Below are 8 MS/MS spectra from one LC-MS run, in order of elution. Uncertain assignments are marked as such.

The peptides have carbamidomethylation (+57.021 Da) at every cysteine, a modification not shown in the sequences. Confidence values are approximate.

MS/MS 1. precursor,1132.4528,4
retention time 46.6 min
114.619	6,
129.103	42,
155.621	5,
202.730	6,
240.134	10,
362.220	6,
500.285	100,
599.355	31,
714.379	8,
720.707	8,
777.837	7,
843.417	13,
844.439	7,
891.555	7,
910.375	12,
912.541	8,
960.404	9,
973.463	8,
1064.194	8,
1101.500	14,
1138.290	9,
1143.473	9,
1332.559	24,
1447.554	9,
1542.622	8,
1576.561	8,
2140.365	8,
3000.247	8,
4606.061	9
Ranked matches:
* KEEEEAEDKEDDEDKDEDEEDEEDKEEDEEEDVPGQAK 60%
* something else 40%
Fragment assignments:
114.619	6 n/a,
129.103	42 y1-H2O,
155.621	5 n/a,
202.730	6 n/a,
240.134	10 b2-H2O,
362.220	6 n/a,
500.285	100 y5,
599.355	31 y6,
714.379	8 y7,
720.707	8 n/a,
777.837	7 n/a,
843.417	13 y8,
844.439	7 n/a,
891.555	7 n/a,
910.375	12 b15 2+,
912.541	8 n/a,
960.404	9 n/a,
973.463	8 n/a,
1064.194	8 n/a,
1101.500	14 y10,
1138.290	9 n/a,
1143.473	9 n/a,
1332.559	24 b11,
1447.554	9 b12,
1542.622	8 n/a,
1576.561	8 n/a,
2140.365	8 n/a,
3000.247	8 n/a,
4606.061	9 n/a

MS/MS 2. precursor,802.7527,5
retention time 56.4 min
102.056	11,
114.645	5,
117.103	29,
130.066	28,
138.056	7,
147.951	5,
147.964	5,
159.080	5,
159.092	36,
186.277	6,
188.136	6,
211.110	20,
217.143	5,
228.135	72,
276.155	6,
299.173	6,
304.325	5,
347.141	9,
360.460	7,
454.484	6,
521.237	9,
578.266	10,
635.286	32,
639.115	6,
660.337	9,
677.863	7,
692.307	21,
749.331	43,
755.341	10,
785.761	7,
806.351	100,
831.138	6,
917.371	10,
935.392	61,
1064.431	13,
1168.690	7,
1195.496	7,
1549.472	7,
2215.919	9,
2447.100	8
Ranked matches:
* VQAM[Oxidation]QISSEKEEDDNEKRQDPGDNWEEGGGGGGGMEK 90%
Fragment assignments:
102.056	11 Imm-E,
114.645	5 n/a,
117.103	29 n/a,
130.066	28 y2-NH3 2+,
138.056	7 n/a,
147.951	5 n/a,
147.964	5 n/a,
159.080	5 n/a,
159.092	36 Imm-W,
186.277	6 n/a,
188.136	6 n/a,
211.110	20 b2-NH3,
217.143	5 n/a,
228.135	72 b2,
276.155	6 y2,
299.173	6 b3,
304.325	5 n/a,
347.141	9 QAM[Oxidation] internal,
360.460	7 n/a,
454.484	6 n/a,
521.237	9 y5,
578.266	10 y6,
635.286	32 y7,
639.115	6 n/a,
660.337	9 n/a,
677.863	7 n/a,
692.307	21 y8,
749.331	43 y9,
755.341	10 n/a,
785.761	7 n/a,
806.351	100 y10,
831.138	6 n/a,
917.371	10 y11-H2O,
935.392	61 y11,
1064.431	13 y12,
1168.690	7 n/a,
1195.496	7 n/a,
1549.472	7 n/a,
2215.919	9 n/a,
2447.100	8 n/a

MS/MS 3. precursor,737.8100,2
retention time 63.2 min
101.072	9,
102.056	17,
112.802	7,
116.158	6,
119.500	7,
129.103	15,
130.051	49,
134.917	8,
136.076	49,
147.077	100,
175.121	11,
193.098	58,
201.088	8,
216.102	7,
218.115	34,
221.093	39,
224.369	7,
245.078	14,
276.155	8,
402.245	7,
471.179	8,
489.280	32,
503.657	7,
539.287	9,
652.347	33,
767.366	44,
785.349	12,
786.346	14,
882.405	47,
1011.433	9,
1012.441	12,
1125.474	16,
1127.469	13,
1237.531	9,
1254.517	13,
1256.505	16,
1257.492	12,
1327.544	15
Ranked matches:
* GYENEDN[Deamidated]YSNIR 99%
Fragment assignments:
101.072	9 n/a,
102.056	17 Imm-E,
112.802	7 n/a,
116.158	6 n/a,
119.500	7 n/a,
129.103	15 n/a,
130.051	49 n/a,
134.917	8 n/a,
136.076	49 Imm-Y,
147.077	100 n/a,
175.121	11 y1,
193.098	58 a2,
201.088	8 n/a,
216.102	7 n/a,
218.115	34 n/a,
221.093	39 b2,
224.369	7 n/a,
245.078	14 ED internal,
276.155	8 n/a,
402.245	7 y3,
471.179	8 n/a,
489.280	32 y4,
503.657	7 n/a,
539.287	9 n/a,
652.347	33 y5,
767.366	44 y6,
785.349	12 n/a,
786.346	14 n/a,
882.405	47 y7,
1011.433	9 y8,
1012.441	12 n/a,
1125.474	16 y9,
1127.469	13 n/a,
1237.531	9 n/a,
1254.517	13 y10,
1256.505	16 n/a,
1257.492	12 n/a,
1327.544	15 n/a

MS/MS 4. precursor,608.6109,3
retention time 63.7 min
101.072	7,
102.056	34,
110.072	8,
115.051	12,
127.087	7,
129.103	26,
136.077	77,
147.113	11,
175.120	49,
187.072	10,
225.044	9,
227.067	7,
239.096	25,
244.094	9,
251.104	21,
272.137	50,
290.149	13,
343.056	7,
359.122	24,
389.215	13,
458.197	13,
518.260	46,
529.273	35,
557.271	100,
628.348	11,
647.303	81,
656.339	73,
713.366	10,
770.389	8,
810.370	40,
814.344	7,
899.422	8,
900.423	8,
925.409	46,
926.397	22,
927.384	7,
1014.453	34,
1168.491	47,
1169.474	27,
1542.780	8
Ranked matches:
* RN[Deamidated]EGVVGGEDYEEVDR 99%
Fragment assignments:
101.072	7 n/a,
102.056	34 Imm-E,
110.072	8 n/a,
115.051	12 GG internal,
127.087	7 n/a,
129.103	26 n/a,
136.077	77 Imm-Y,
147.113	11 n/a,
175.120	49 y1,
187.072	10 EG internal,
225.044	9 n/a,
227.067	7 n/a,
239.096	25 n/a,
244.094	9 GGE internal,
251.104	21 n/a,
272.137	50 b2,
290.149	13 y2,
343.056	7 n/a,
359.122	24 GGED internal,
389.215	13 y3,
458.197	13 b4,
518.260	46 y4,
529.273	35 a5,
557.271	100 b5,
628.348	11 a6,
647.303	81 y5,
656.339	73 b6,
713.366	10 b7,
770.389	8 b8,
810.370	40 y6,
814.344	7 n/a,
899.422	8 b9,
900.423	8 b9 13C,
925.409	46 y7,
926.397	22 n/a,
927.384	7 n/a,
1014.453	34 b10,
1168.491	47 y10,
1169.474	27 n/a,
1542.780	8 n/a

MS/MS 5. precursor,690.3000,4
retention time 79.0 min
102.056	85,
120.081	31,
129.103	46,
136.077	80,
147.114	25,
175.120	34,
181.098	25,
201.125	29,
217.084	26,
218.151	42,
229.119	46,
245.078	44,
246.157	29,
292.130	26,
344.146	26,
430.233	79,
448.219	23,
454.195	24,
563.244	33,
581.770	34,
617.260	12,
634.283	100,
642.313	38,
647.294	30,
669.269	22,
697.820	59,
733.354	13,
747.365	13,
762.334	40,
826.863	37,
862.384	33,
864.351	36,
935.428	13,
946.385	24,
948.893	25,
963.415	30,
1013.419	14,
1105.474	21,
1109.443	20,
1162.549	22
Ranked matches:
* YQGDGIVEDEEETMEN[Deamidated]NEEKKDR 45%
* YQGDGIVEDEEETMENN[Deamidated]EEKKDR 45%
Same sequence; the site is what is uncertain.
Fragment assignments under the best match:
102.056	85 Imm-E,
120.081	31 n/a,
129.103	46 n/a,
136.077	80 Imm-Y,
147.114	25 n/a,
175.120	34 y1,
181.098	25 n/a,
201.125	29 VE-CO internal,
217.084	26 ED-CO internal,
218.151	42 n/a,
229.119	46 VE internal,
245.078	44 ED internal,
246.157	29 n/a,
292.130	26 b2,
344.146	26 VED internal,
430.233	79 n/a,
448.219	23 n/a,
454.195	24 n/a,
563.244	33 n/a,
581.770	34 y9 2+,
617.260	12 b6-NH3,
634.283	100 b6,
642.313	38 n/a,
647.294	30 y10 2+,
669.269	22 n/a,
697.820	59 y11 2+,
733.354	13 b7,
747.365	13 n/a,
762.334	40 y12 2+,
826.863	37 y13 2+,
862.384	33 b8,
864.351	36 n/a,
935.428	13 n/a,
946.385	24 n/a,
948.893	25 y15 2+,
963.415	30 n/a,
1013.419	14 y16 2+,
1105.474	21 n/a,
1109.443	20 n/a,
1162.549	22 y9

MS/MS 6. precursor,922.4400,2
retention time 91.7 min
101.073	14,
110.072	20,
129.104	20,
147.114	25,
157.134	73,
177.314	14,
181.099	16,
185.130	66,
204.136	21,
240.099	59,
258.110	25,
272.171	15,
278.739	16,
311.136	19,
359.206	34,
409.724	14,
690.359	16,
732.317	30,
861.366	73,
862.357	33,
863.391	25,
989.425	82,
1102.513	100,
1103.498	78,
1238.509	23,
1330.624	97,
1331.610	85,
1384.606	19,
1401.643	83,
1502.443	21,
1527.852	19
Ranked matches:
* AIEQ[Deamidated]ADLLQEEDESPR 50%
* AIEQADLLQEEDESPR as its M+1 isotope 45%
Either deamidation, or the instrument picked a heavier isotope.
Fragment assignments under the best match:
101.073	14 Imm-Q,
110.072	20 n/a,
129.104	20 n/a,
147.114	25 n/a,
157.134	73 a2,
177.314	14 n/a,
181.099	16 n/a,
185.130	66 b2,
204.136	21 n/a,
240.099	59 QE-H2O internal,
258.110	25 QE internal,
272.171	15 y2,
278.739	16 n/a,
311.136	19 n/a,
359.206	34 y3,
409.724	14 n/a,
690.359	16 n/a,
732.317	30 y6,
861.366	73 y7,
862.357	33 n/a,
863.391	25 n/a,
989.425	82 y8,
1102.513	100 y9,
1103.498	78 n/a,
1238.509	23 n/a,
1330.624	97 y11,
1331.610	85 n/a,
1384.606	19 y12-NH3,
1401.643	83 y12,
1502.443	21 n/a,
1527.852	19 n/a

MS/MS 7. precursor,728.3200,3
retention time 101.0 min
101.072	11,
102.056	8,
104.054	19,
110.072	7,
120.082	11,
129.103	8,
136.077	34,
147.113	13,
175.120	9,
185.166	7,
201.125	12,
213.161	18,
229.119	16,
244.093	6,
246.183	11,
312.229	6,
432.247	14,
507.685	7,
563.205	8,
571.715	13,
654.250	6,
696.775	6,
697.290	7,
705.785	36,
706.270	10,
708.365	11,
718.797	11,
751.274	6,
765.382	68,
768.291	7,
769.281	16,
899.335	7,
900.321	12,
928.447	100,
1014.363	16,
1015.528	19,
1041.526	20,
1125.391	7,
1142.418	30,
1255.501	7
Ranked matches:
* GNHETDN[Deamidated]MNQIYGFEGEVK 80%
* GNHETDNMN[Deamidated]QIYGFEGEVK 15%
Same sequence; the site is what is uncertain.
Fragment assignments under the best match:
101.072	11 Imm-Q,
102.056	8 Imm-E,
104.054	19 Imm-M,
110.072	7 Imm-H,
120.082	11 Imm-F,
129.103	8 y1-H2O,
136.077	34 Imm-Y,
147.113	13 y1,
175.120	9 n/a,
185.166	7 n/a,
201.125	12 EV-CO internal,
213.161	18 n/a,
229.119	16 EV internal,
244.093	6 n/a,
246.183	11 y2,
312.229	6 n/a,
432.247	14 y4,
507.685	7 b9 2+,
563.205	8 b10-NH3 2+,
571.715	13 b10 2+,
654.250	6 b6,
696.775	6 n/a,
697.290	7 n/a,
705.785	36 n/a,
706.270	10 n/a,
708.365	11 y6,
718.797	11 n/a,
751.274	6 b7-H2O,
765.382	68 y7,
768.291	7 n/a,
769.281	16 b7,
899.335	7 n/a,
900.321	12 b8,
928.447	100 y8,
1014.363	16 b9,
1015.528	19 n/a,
1041.526	20 y9,
1125.391	7 b10-NH3,
1142.418	30 b10,
1255.501	7 b11

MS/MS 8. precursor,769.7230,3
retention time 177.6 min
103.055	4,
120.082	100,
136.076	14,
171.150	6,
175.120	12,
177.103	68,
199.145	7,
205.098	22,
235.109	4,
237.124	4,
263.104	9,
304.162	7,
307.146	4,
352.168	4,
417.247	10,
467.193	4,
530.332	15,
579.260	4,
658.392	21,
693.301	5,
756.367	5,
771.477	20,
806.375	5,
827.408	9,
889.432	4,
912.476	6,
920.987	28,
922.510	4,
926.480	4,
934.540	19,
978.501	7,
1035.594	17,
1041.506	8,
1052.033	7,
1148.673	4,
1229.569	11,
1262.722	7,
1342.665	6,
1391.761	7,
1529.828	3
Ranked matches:
* GFFDPNTHENLTYLQLLER 80%
* GFFDPNTHENLTYLQLLQ[Deamidated]R 10%
More than one peptide fits the precursor and some of the fragments.
Fragment assignments under the best match:
103.055	4 n/a,
120.082	100 Imm-F,
136.076	14 Imm-Y,
171.150	6 n/a,
175.120	12 y1,
177.103	68 a2,
199.145	7 n/a,
205.098	22 b2,
235.109	4 FD-CO internal,
237.124	4 n/a,
263.104	9 FD internal,
304.162	7 y2,
307.146	4 n/a,
352.168	4 b3,
417.247	10 y3,
467.193	4 b4,
530.332	15 y4,
579.260	4 n/a,
658.392	21 y5,
693.301	5 PNTHEN internal,
756.367	5 n/a,
771.477	20 y6,
806.375	5 n/a,
827.408	9 n/a,
889.432	4 n/a,
912.476	6 y15-NH3 2+,
920.987	28 y15 2+,
922.510	4 n/a,
926.480	4 n/a,
934.540	19 y7,
978.501	7 y16 2+,
1035.594	17 y8,
1041.506	8 n/a,
1052.033	7 y17 2+,
1148.673	4 y9,
1229.569	11 n/a,
1262.722	7 y10,
1342.665	6 n/a,
1391.761	7 y11,
1529.828	3 n/a

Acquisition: Taxonomy: Homo sapiens. The sample: strain: HMEC; material: cell line. The peptides result from digestion with trypsin. Ion dissociation was performed by HCD.